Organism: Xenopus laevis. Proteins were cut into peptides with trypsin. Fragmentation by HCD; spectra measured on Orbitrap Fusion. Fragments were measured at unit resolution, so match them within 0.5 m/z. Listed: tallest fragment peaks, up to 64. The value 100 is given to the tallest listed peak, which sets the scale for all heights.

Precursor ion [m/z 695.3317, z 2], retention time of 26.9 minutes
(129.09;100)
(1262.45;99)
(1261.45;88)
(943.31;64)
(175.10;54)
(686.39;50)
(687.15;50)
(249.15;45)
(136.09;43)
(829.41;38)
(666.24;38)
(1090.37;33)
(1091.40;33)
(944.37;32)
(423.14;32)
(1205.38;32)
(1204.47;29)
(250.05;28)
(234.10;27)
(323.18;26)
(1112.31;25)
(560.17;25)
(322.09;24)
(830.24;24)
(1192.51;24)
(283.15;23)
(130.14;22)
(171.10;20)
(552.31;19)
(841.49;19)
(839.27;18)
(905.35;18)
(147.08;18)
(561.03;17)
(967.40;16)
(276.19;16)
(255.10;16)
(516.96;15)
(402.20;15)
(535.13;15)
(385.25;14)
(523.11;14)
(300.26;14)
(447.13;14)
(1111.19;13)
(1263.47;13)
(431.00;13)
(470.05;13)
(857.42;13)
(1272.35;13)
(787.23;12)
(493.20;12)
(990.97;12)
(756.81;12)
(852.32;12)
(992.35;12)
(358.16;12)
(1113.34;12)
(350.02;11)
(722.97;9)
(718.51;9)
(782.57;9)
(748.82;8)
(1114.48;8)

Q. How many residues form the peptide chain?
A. Peptide length = 11 residues.

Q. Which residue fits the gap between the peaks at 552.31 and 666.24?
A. A difference of 113.93 is observed; it matches asparagine (N), residue mass 114.04.

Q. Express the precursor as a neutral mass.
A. Applying (m/z − 1.00728) × 2 yields 1388.649 Da.

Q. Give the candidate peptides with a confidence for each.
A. KGNFNYNEFTR, 0.99

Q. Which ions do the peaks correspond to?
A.
136.09	imm Y
175.10	y1
276.19	y2
283.15	b3-NH3
423.14	y3
447.13	b4
535.13	y4-NH3
552.31	y4
666.24	y5
686.39	precursor-H2O++
829.41	y6
830.24	y6 isotope
943.31	y7
944.37	y7 isotope
967.40	b8
1090.37	y8
1204.47	y9
1261.45	y10

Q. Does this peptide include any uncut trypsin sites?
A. Yes, 1: after K1.

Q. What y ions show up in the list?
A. y1, y2, y3, y4, y5, y6, y7, y8, y9 and y10.